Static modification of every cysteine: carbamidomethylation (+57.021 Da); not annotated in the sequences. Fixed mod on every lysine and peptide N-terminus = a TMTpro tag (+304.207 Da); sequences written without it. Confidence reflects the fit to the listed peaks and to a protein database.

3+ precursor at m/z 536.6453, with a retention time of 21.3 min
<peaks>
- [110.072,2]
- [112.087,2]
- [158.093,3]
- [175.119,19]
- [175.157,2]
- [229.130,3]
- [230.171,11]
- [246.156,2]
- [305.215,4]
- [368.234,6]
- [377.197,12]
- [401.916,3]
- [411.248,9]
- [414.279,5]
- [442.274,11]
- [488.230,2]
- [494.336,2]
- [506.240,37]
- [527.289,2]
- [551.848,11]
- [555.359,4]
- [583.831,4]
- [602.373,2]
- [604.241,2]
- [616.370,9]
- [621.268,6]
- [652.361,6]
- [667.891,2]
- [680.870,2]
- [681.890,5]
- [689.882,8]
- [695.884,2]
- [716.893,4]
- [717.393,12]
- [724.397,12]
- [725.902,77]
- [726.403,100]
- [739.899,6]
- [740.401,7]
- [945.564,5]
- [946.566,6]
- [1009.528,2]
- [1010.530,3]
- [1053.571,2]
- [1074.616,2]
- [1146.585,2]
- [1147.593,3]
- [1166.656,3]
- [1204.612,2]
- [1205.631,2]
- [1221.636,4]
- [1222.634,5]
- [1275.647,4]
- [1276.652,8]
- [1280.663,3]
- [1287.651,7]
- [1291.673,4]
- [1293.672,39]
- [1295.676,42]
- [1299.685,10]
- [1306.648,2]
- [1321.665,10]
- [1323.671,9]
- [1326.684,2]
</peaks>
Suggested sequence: HLKDEMAR (high)
Calculated monoisotopic mass: 1606.9110 Da
Precursor mass error: +1.9 ppm
Share of listed intensity explained: 25%
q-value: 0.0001
Source protein: Desmin (Des, P31001)
Species: Mus musculus
Precursor neutral mass: 1606.914 Da
Explained peaks:
y4+: 506.240
y1+: 175.119
y3+: 377.197
b1+: 442.274
b4++: 551.848
b5++: 616.370
y5+: 621.268
a1+: 414.279
b6++: 681.890
y7++: 583.831
tag ion: 305.215
b2+: 555.359
y7+: 1166.656
y1-NH3+: 158.093
y2-NH3+: 229.130
y2+: 246.156
y4-H2O+: 488.230
y6++: 527.289
y6+: 1053.571
b3++: 494.336
R-NH3 immonium: 112.087
H immonium: 110.072
y5-NH3+: 604.241

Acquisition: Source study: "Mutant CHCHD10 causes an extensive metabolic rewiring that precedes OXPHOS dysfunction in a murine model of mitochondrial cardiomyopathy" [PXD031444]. The sample was obtained from Mus musculus. Experimental condition: material: heart. Peptides were generated by digestion with trypsin. Instrument used: Orbitrap Fusion Lumos. Fragmentation used: HCD.